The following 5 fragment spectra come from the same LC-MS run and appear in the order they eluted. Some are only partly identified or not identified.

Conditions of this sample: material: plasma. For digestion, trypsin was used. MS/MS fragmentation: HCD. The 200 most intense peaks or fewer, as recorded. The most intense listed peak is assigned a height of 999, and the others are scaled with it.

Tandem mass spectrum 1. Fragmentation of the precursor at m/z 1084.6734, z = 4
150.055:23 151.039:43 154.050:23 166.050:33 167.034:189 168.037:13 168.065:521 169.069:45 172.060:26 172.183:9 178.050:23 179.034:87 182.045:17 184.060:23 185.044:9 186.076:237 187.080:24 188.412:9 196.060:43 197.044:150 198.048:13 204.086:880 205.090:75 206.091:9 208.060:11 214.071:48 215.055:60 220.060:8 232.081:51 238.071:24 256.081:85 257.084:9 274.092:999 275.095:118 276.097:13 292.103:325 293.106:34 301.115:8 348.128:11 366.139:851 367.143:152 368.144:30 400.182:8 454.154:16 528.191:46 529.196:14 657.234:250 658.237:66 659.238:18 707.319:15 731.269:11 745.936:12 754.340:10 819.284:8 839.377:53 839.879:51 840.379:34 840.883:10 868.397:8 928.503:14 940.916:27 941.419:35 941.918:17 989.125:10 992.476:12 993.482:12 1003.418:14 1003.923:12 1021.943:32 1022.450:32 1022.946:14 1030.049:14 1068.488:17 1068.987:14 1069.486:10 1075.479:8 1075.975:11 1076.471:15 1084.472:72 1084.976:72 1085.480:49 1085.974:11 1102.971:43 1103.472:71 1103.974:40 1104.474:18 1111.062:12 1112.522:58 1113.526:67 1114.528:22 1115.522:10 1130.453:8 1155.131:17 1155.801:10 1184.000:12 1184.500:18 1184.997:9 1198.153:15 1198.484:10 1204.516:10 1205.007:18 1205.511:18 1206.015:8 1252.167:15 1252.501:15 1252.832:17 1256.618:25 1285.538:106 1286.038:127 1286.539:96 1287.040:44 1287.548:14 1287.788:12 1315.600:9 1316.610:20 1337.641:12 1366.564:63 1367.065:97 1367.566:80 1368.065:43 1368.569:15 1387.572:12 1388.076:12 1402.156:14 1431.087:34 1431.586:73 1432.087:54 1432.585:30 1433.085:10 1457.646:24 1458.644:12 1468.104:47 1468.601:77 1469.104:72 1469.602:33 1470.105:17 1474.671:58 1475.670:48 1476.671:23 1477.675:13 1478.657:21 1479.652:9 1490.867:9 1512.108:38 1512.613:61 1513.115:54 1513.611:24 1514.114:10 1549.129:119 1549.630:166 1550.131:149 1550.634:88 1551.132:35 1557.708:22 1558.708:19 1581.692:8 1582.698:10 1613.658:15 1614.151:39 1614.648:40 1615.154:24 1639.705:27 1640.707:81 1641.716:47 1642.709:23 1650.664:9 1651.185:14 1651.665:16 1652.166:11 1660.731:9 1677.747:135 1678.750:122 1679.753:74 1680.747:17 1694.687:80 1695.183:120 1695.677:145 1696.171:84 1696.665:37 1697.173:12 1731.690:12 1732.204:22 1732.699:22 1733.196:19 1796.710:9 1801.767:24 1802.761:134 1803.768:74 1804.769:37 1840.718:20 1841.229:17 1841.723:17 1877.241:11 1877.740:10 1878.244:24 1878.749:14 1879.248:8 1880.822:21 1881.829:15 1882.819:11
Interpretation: no reliable match

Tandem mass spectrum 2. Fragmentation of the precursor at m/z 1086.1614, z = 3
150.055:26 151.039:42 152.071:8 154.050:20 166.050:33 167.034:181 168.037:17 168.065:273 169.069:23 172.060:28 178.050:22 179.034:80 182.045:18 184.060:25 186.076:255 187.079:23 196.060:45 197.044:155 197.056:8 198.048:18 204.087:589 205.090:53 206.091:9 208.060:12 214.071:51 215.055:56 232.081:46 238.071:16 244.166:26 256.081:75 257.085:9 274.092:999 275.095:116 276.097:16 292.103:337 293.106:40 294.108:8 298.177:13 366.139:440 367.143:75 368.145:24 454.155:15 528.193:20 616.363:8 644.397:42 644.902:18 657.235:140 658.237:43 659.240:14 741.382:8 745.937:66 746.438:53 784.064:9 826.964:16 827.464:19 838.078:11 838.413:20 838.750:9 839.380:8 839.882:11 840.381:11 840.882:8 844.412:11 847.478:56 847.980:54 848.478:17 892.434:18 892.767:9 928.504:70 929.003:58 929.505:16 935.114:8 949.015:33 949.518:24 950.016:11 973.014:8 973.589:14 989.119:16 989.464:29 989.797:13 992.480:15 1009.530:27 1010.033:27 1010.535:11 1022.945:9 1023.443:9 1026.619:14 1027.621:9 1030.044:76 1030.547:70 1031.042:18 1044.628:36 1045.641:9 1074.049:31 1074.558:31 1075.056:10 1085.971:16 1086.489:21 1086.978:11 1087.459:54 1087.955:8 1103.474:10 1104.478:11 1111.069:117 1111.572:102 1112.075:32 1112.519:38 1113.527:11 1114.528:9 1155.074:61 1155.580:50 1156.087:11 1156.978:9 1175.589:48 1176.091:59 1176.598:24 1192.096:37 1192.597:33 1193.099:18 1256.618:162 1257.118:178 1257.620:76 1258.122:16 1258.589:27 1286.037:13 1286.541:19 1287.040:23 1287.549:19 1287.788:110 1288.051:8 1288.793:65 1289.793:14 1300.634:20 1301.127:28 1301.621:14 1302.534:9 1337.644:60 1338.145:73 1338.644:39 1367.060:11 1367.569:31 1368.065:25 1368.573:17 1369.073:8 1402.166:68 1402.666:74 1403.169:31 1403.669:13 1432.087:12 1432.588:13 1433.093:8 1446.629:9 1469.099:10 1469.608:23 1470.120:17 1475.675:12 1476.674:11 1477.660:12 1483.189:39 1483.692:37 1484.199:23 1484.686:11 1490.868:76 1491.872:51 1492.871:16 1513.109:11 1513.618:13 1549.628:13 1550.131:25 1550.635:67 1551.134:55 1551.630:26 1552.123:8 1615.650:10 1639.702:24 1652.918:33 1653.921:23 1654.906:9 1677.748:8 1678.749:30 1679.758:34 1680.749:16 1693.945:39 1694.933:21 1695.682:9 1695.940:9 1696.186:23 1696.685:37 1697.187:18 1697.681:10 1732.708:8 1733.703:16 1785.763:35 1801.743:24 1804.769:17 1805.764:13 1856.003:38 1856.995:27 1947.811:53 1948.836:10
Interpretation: unassigned

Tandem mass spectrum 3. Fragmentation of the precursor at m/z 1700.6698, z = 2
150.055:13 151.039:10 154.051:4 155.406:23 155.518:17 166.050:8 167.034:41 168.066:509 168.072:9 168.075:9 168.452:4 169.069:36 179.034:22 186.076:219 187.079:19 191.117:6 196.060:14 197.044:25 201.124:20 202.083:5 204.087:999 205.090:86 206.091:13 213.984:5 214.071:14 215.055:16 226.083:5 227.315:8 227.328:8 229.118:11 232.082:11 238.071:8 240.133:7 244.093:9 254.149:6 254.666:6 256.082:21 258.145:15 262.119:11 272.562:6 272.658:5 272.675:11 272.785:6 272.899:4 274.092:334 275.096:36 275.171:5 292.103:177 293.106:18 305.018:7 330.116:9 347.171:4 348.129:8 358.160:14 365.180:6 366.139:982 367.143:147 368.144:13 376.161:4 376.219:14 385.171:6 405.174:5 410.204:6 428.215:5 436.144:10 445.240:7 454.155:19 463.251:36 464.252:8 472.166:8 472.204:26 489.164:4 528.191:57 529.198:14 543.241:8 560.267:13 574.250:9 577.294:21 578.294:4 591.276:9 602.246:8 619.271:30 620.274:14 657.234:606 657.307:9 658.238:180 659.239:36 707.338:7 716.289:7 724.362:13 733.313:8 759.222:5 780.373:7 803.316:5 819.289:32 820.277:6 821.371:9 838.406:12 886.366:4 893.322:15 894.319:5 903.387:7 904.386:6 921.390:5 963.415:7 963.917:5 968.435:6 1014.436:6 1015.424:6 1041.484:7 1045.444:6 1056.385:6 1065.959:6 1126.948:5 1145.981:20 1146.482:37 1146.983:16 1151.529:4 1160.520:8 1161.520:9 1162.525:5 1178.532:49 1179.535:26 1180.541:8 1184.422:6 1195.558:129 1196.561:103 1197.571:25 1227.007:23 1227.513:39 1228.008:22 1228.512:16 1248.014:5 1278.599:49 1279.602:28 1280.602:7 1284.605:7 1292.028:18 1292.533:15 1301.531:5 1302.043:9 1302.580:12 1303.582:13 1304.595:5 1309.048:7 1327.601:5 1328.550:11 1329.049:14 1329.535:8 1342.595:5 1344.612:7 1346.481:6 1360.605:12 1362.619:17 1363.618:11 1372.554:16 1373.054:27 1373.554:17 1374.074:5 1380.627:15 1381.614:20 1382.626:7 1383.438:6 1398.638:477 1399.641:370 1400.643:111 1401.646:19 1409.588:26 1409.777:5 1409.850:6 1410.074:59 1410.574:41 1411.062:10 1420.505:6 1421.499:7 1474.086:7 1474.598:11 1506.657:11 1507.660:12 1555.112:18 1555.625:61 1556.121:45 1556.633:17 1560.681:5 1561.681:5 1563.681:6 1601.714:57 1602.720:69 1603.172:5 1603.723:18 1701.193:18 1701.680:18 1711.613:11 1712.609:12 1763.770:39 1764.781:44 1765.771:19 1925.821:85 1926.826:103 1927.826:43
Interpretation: DIENFN[Glycan:HexNAc4Hex5NeuAc2]STQK
Probability correct: 90%
Monoisotopic mass: 3399.3241 Da
Explained peaks: 376.219 (y3 +TQK); 463.251 (y4 +S); 577.294 (y5 +N); 724.362 (y6 +F); 838.406 (y7 +N); 229.118 (b2 +DI); 358.160 (b3 +E); 472.204 (b4 +N); 619.271 (b5 +F); 258.145 (y2-NH3); 445.240 (y4-H2O); 560.267 (y5-NH3); 201.124 (a2); 591.276 (a5); 168.066 (HexNAc-2H2O); 186.076 (HexNAc-H2O); 204.087 (HexNAc); 274.092 (NeuAc-H2O); 292.103 (NeuAc); 366.139 (HexHexNAc); 528.191 (Hex2HexNAc); 657.234 (HexHexNAcNeuAc); 1195.558 (Y0); 1398.638 (Y1); 1601.714 (Y2); 1763.770 (Y3); 1925.821 (Y4); 202.083 (int(NS)); 226.083 (int(EN-H2O)); 244.093 (int(EN)); 262.119 (int(NF)); 376.161 (int(NFN)); 187.079 (HexNAc-H2O M+1); 205.090 (HexNAc M+1); 206.091 (HexNAc M+2); 275.096 (NeuAc-H2O M+1); 293.106 (NeuAc M+1); 367.143 (HexHexNAc M+1); 368.144 (HexHexNAc M+2); 464.252 (y4 M+1); 529.198 (Hex2HexNAc M+1); 578.294 (y5 M+1); 620.274 (b5 M+1); 658.238 (HexHexNAcNeuAc M+1); 659.239 (HexHexNAcNeuAc M+2); 1196.561 (Y0 M+1); 1197.571 (Y0 M+2); 1399.641 (Y1 M+1); 1400.643 (Y1 M+2); 1401.646 (Y1 M+3); 1602.720 (Y2 M+1); 1603.723 (Y2 M+2); 1764.781 (Y3 M+1); 1765.771 (Y3 M+2); 1926.826 (Y4 M+1); 1927.826 (Y4 M+2)

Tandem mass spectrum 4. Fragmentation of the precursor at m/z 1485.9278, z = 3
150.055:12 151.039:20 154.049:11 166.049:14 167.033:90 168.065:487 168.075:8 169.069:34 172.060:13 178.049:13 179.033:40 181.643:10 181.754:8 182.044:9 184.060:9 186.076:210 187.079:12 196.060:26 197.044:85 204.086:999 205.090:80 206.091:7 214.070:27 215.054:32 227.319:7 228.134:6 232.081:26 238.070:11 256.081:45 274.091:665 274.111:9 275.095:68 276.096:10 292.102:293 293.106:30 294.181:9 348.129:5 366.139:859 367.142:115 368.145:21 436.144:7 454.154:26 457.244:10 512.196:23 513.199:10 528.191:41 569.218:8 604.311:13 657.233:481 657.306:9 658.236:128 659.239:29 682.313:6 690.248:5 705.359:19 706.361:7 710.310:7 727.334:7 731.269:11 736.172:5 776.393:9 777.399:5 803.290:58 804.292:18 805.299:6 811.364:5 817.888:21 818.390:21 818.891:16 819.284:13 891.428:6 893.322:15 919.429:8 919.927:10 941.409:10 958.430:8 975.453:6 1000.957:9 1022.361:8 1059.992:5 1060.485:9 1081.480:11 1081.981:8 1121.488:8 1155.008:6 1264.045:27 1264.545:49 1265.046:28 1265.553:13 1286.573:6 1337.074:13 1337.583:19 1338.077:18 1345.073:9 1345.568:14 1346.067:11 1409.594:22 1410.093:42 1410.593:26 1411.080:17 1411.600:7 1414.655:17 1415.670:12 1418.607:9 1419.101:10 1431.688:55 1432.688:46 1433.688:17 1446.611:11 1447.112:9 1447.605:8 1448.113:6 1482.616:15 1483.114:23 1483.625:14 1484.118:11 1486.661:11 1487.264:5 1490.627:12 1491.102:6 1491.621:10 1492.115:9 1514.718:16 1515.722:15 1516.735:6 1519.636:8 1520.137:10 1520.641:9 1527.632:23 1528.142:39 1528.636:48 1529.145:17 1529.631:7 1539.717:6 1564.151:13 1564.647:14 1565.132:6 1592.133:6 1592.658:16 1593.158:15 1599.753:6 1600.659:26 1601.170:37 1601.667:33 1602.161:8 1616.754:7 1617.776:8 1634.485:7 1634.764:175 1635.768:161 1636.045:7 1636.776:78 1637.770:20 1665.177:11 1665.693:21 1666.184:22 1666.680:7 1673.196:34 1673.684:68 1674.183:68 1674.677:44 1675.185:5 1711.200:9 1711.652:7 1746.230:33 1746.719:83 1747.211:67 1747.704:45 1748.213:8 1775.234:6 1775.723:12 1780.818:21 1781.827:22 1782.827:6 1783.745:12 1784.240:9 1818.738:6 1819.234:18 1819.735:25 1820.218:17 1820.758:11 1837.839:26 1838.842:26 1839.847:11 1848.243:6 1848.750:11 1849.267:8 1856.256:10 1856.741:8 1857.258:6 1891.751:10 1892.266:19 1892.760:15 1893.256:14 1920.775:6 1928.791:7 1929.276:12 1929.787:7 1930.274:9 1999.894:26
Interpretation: LNAENNATFYFK, glycosylated (about 3024 Da of glycan, composition uncertain)
Probability correct: 90%
Explained peaks: 457.244 (y3 +YFK); 604.311 (y4 +F); 705.359 (y5 +T); 168.065 (HexNAc-2H2O); 186.076 (HexNAc-H2O); 204.086 (HexNAc); 274.091 (NeuAc-H2O); 292.102 (NeuAc); 366.139 (HexHexNAc); 512.196 (HexHexNAcFuc); 528.191 (Hex2HexNAc); 657.233 (HexHexNAcNeuAc); 817.888 (Y1 2+); 1081.480 (Y4 2+); 1431.688 (Y0); 1634.764 (Y1); 1780.818 (Y1+Fuc); 1837.839 (Y2); 1999.894 (Y3); 169.069 (HexNAc-2H2O M+1); 187.079 (HexNAc-H2O M+1); 205.090 (HexNAc M+1); 206.091 (HexNAc M+2); 275.095 (NeuAc-H2O M+1); 276.096 (NeuAc-H2O M+2); 293.106 (NeuAc M+1); 367.142 (HexHexNAc M+1); 368.145 (HexHexNAc M+2); 513.199 (HexHexNAcFuc M+1); 658.236 (HexHexNAcNeuAc M+1); 659.239 (HexHexNAcNeuAc M+2); 706.361 (y5 M+1); 818.390 (Y1 2+ M+1); 818.891 (Y1 2+ M+2); 1081.981 (Y4 2+ M+1); 1432.688 (Y0 M+1); 1433.688 (Y0 M+2); 1635.768 (Y1 M+1); 1636.776 (Y1 M+2); 1637.770 (Y1 M+3); 1781.827 (Y1+Fuc M+1); 1782.827 (Y1+Fuc M+2); 1838.842 (Y2 M+1); 1839.847 (Y2 M+2)

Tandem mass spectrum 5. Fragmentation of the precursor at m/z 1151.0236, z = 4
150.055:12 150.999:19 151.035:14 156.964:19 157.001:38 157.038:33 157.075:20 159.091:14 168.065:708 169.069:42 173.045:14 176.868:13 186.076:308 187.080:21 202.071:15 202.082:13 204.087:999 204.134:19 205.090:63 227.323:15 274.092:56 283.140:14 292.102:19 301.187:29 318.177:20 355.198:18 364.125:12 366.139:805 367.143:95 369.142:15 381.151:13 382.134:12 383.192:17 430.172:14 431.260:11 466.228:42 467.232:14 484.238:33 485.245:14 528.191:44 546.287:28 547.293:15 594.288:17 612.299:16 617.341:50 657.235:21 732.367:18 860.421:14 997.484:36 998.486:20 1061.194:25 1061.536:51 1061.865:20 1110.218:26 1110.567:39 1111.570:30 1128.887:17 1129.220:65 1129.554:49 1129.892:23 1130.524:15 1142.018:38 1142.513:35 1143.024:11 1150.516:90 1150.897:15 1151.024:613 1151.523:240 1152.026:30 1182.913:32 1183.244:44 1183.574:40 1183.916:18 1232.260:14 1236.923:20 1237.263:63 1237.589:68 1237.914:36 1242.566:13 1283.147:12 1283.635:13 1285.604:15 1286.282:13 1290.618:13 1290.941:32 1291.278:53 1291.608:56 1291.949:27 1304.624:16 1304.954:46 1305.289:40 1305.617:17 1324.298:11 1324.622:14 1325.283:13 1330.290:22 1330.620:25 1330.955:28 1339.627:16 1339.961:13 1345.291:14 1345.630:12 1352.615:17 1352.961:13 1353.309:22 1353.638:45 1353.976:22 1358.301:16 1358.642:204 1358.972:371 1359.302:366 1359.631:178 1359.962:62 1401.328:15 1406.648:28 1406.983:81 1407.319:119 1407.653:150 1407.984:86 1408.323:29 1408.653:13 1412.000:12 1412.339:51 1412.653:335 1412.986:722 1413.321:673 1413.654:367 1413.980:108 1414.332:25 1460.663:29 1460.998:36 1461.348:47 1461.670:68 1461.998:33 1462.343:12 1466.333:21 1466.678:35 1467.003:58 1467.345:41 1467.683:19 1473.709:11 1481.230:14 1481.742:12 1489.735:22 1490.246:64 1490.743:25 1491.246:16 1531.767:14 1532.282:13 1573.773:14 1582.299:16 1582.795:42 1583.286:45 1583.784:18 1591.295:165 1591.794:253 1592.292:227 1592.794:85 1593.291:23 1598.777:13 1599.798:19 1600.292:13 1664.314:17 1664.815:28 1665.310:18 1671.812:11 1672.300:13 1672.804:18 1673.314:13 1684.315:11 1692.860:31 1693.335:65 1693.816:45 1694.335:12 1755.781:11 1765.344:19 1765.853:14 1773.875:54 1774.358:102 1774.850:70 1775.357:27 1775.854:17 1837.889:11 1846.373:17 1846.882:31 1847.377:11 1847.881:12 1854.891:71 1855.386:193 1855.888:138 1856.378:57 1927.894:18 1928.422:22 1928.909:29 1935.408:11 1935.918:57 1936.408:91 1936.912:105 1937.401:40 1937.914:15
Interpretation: EEQYNSTYRVVSVLTVLHQDWLNGK, glycosylated (about 1623 Da of glycan, composition uncertain)
Probability correct: 90%
Explained peaks: 204.134 (y2 +GK); 318.177 (y3 +N); 617.341 (y5 +WL); 732.367 (y6 +D); 860.421 (y7 +Q); 997.484 (y8 +H); 1110.567 (y9 +L); 369.142 (b3-H2O); 1352.615 (b11-NH3); 168.065 (HexNAc-2H2O); 186.076 (HexNAc-H2O); 204.087 (HexNAc); 366.139 (HexHexNAc); 528.191 (Hex2HexNAc); 1061.194 (Y1 3+); 1128.887 (Y2 3+); 1182.913 (Y3 3+); 1236.923 (Y4 3+); 1591.295 (Y1 2+); 1854.891 (Y4 2+); 1935.918 (Y5 2+); 1151.024 (p 4+); 202.082 (int(NS)); 381.151 (int(HQD)); 430.172 (int(QDW)); 159.091 (imm. W); 169.069 (HexNAc-2H2O M+1); 187.080 (HexNAc-H2O M+1); 205.090 (HexNAc M+1); 367.143 (HexHexNAc M+1); 998.486 (y8 M+1); 1061.536 (Y1 3+ M+1); 1061.865 (Y1 3+ M+2); 1111.570 (y9 M+1); 1129.220 (Y2 3+ M+1); 1129.554 (Y2 3+ M+2); 1129.892 (Y2 3+ M+3); 1183.244 (Y3 3+ M+1); 1183.574 (Y3 3+ M+2); 1183.916 (Y3 3+ M+3); 1237.263 (Y4 3+ M+1); 1237.589 (Y4 3+ M+2); 1237.914 (Y4 3+ M+3); 1591.794 (Y1 2+ M+1); 1592.292 (Y1 2+ M+2); 1592.794 (Y1 2+ M+3); 1855.386 (Y4 2+ M+1); 1855.888 (Y4 2+ M+2); 1856.378 (Y4 2+ M+3); 1936.408 (Y5 2+ M+1); 1936.912 (Y5 2+ M+2); 1937.401 (Y5 2+ M+3)